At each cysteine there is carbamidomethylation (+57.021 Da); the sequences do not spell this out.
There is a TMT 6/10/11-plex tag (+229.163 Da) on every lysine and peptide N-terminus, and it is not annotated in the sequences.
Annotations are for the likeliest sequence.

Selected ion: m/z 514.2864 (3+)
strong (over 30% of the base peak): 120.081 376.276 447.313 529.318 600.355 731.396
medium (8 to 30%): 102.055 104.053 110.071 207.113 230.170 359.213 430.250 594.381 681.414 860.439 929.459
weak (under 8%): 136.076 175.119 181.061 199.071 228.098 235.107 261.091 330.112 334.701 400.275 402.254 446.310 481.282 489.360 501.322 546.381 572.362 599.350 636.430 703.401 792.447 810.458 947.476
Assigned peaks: imm(E) 102.055 | imm(M) 104.053 | imm(F) 120.081 | internal SF-CO 207.113 | tag ion 230.170 | internal SF 235.107 | internal ME 261.091 | b1 359.213 | y1 376.276 | a2 402.254 | b2 430.250 | y2 447.313 | a3 501.322 | b3 529.318 | a4 572.362 | y3 594.381 | b4 600.355 | y4 681.414 | a5 703.401 | b5 731.396 | y5-H2O 792.447 | y5 810.458 | b6 860.439 | b7-H2O 929.459 | b7 947.476
Proposed peptides:
* EAVAMESFAK - 0.99
Modified residues: only the fixed ones
Elemental formula: C63[13C]8H115N13[15N]2O20S
Explained intensity: 89%
Protein: T-complex protein 1 subunit beta (Cct2, Q5XIM9)
Taxon: Rattus norvegicus
Measured neutral mass: 1539.837 Da

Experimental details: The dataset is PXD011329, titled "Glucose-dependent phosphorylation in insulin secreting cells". The sample was prepared from Rattus norvegicus. Protein cleavage by trypsin. What were the spectra measured on? LTQ Orbitrap Elite.